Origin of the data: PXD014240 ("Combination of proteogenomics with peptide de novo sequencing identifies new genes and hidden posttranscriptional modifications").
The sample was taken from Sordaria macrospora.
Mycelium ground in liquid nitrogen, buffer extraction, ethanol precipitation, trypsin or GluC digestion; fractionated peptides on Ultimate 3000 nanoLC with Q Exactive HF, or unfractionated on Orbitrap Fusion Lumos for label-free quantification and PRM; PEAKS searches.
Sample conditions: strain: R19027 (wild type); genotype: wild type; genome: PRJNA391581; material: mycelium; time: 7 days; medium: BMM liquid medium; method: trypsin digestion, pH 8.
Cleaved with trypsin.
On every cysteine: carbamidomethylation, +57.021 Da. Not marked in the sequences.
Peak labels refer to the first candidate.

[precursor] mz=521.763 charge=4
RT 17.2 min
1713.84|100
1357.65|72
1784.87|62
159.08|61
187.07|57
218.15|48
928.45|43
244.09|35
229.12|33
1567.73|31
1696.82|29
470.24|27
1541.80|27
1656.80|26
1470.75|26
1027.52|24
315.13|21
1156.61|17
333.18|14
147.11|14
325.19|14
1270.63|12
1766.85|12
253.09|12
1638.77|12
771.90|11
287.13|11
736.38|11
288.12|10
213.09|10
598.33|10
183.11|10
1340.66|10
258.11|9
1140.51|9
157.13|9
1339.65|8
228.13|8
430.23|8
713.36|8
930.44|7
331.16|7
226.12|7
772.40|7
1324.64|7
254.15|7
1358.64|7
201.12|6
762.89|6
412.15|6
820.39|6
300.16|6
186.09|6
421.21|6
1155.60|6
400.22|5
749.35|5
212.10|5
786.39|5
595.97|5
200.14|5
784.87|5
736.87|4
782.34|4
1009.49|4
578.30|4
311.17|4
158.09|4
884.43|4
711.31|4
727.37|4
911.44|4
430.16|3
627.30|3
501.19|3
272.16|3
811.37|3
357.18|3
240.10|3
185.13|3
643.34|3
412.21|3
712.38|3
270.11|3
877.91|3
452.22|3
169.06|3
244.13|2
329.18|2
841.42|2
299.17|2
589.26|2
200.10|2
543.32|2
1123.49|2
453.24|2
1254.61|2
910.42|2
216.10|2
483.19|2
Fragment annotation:
147.11 → y1 +K
218.15 → y2 +A
333.18 → y3 +D
470.24 → y4 +H
598.33 → y5 +K
712.38 → y6 +N
841.42 → y7 +E
421.21 → y7 2+
928.45 → y8 +S
1027.52 → y9 +V
1155.60 → y10 +K
1270.63 → y11 +D
1357.65 → y12 +S
453.24 → y12 3+
1470.75 → y13 +I
1541.80 → y14 +A
1656.80 → y15 +D
1713.84 → y16 +G
1784.87 → y17 +A
229.12 → b2 +LN[Deamidated]
300.16 → b3 +A
727.37 → b8
1156.61 → b12
200.14 → y2-H2O
452.22 → y4-H2O
412.21 → y7-H2O 2+
910.42 → y8-H2O
911.44 → y8-NH3
1009.49 → y9-H2O
627.30 → y11-NH3 2+
1339.65 → y12-H2O
1340.66 → y12-NH3
762.89 → y14-NH3 2+
820.39 → y15-NH3 2+
1696.82 → y16-NH3
1766.85 → y17-H2O
884.43 → y17-NH3 2+
201.12 → a2
272.16 → a3
157.13 → AI-CO internal
159.08 → N[Deamidated]A-CO internal
185.13 → AI internal
187.07 → N[Deamidated]A internal
200.10 → AAG internal
216.10 → EN-CO internal
244.09 → EN internal
244.13 → DK internal
253.09 → HD internal
258.11 → N[Deamidated]AA internal
315.13 → N[Deamidated]AAG internal
331.16 → SDK internal
357.18 → GDAI internal
430.23 → SDKV internal
Peptide matches:
#1 LN[Deamidated]AAGDAISDKVSENKHDAK: 0.95
Modified residues: deamidation on N2
Formula: C86H142N26O34
Monoisotopic mass: 2083.0182 Da
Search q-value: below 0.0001
Observed mass: 2083.023 Da